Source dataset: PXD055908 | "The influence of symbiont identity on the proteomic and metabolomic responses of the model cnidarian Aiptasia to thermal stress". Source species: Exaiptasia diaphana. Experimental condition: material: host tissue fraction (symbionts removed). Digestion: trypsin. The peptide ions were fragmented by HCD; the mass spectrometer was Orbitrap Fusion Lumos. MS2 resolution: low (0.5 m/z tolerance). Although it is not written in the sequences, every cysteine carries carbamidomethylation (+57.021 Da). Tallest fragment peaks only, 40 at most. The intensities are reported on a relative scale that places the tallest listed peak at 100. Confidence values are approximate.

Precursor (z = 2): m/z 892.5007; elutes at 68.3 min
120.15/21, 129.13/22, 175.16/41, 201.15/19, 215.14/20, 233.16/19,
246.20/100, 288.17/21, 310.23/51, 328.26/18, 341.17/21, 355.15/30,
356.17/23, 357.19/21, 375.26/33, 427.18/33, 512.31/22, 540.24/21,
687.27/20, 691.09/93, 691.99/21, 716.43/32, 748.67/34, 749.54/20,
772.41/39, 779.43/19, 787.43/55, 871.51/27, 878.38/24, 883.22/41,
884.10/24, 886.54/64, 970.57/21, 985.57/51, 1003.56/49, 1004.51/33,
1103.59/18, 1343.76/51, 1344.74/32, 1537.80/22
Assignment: LTIIPQDPVLFSGDLR - 90%
Mods: none
Molecular formula: C82H134N20O24
Calculated monoisotopic mass: 1782.9880 Da
Mass error: -0.6 ppm
Intensity explained: 30%
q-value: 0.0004
Organism: Exaiptasia diaphana
Order taken from the database: L1-T2, P5-D7, V9-D14
Marked peaks: 120.15 [immonium F] | 175.16 [y_1] | 215.14 [b_2] | 288.17 [y_2] | 310.23 [b_3-H2O] | 328.26 [b_3] | 878.38 [b_8] | 883.22 [parent-H2O++] | 1003.56 [y_9] | 1004.51 [y_9 isotope] | 1343.76 [y_12] | 1344.74 [y_12 isotope]